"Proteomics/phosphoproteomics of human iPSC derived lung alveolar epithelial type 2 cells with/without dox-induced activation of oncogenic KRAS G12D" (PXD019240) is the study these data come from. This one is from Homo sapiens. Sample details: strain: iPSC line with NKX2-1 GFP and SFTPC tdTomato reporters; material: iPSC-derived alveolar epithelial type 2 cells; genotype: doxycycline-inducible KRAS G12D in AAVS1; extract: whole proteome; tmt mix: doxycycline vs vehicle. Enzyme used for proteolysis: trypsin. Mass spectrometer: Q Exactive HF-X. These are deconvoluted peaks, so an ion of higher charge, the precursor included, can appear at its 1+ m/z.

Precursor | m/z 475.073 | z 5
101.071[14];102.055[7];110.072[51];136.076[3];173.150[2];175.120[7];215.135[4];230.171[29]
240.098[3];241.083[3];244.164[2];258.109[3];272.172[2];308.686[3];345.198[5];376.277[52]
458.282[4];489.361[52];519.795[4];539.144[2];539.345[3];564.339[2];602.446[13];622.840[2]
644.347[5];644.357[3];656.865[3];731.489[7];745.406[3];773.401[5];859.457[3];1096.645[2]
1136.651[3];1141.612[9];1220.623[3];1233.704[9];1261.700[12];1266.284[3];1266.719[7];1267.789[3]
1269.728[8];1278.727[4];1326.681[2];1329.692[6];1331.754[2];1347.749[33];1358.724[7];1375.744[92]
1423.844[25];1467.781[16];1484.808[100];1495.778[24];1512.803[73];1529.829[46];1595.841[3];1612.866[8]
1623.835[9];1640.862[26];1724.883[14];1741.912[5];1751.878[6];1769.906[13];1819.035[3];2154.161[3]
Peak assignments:
y1 +K[TMT6plex]	376.277
y2 +L	489.361
y3 +I	602.446
y4 +E	731.489
b3 +[TMT6plex]-REE	644.357
b4 +E	773.401
b6 +MK[TMT6plex]	1261.700
b7 +N	1375.744
b8 +H	1512.803
b9 +Q	1640.862
b10 +E	1769.906
b6-NH3++	622.840
b7-NH3	1358.724
b8-NH3	1495.778
b9-NH3	1623.835
a4	745.406
a6	1233.704
a7	1347.749
a8	1484.808
a9	1612.866
a10	1741.912
internal QE-H2O	240.098
internal QE	258.109
Imm-Q	101.071
Imm-E	102.055
Imm-H	110.072
tag ion	230.171
Rank 1: [TMT6plex]-REEEMK[TMT6plex]NHQEILK[TMT6plex] 0.99
Modified residues: a TMT 6/10/11-plex tag on the N-terminus, a TMT 6/10/11-plex tag on K6 and a TMT 6/10/11-plex tag on K13; Chemical formula: C94[13C]12H178N25[15N]3O30S; Calculated monoisotopic mass: 2370.3298 Da; Intensity explained: 74%; Bonds covered: 9 of 12; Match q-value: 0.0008; Protein match: RING finger protein 214 (RNF214, Q8ND24); Measured neutral mass: 2370.329 Da